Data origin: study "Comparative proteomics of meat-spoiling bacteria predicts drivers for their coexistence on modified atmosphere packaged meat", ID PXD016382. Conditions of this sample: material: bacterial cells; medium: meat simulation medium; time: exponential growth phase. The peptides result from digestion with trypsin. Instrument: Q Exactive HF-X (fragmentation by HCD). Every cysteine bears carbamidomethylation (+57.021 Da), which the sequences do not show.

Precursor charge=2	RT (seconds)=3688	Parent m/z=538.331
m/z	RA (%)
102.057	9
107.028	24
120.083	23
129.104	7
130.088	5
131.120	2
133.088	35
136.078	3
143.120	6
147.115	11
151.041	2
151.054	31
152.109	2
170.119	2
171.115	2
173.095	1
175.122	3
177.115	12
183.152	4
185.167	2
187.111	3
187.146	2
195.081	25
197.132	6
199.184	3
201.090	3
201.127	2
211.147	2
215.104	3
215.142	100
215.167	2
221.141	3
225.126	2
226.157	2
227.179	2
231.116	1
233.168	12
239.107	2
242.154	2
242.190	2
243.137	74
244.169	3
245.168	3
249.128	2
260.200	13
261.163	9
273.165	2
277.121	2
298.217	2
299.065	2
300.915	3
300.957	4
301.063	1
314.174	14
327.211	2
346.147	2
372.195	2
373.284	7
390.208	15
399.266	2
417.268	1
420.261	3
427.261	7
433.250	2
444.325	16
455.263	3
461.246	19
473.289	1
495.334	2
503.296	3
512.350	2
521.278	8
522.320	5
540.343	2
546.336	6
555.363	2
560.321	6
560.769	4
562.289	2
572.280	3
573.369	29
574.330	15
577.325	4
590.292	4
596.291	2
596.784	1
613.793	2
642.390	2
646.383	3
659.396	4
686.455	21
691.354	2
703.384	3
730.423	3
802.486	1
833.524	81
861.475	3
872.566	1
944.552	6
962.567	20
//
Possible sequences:
1. LEFIEALLK, probability 99%
Chemical formula: C52H86N10O14 | Theoretical neutral mass: 1074.6325 Da | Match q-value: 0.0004 | Protein: Ferrous iron transport protein B (feoB, A0A7Z8CY71) | Species: Carnobacterium divergens | Residues whose order the peaks leave open: none
Annotation: y1 at 147.115, y2 at 260.200, y3 at 373.284, y4 at 444.325, y5 at 573.369, y6 at 686.455, y7 at 833.524, y7^2 at 417.268, y8 at 962.567, b2 at 243.137, b3 at 390.208, b4 at 503.296, y1-H2O at 129.104, y1-NH3 at 130.088, y2-H2O at 242.190, y5-H2O at 555.363, y8-H2O at 944.552, b2-H2O at 225.126, b3-H2O at 372.195, a2 at 215.142, EA-CO internal at 173.095, LL-CO internal at 199.184, EA internal at 201.090, LL internal at 227.179, FI-CO internal at 233.168, EF-CO internal at 249.128, FI internal at 261.163, EF internal at 277.121, ALL internal at 298.217, IEA internal at 314.174, IEAL internal at 427.261, FIEA internal at 461.246, immonium E at 102.057, immonium F at 120.083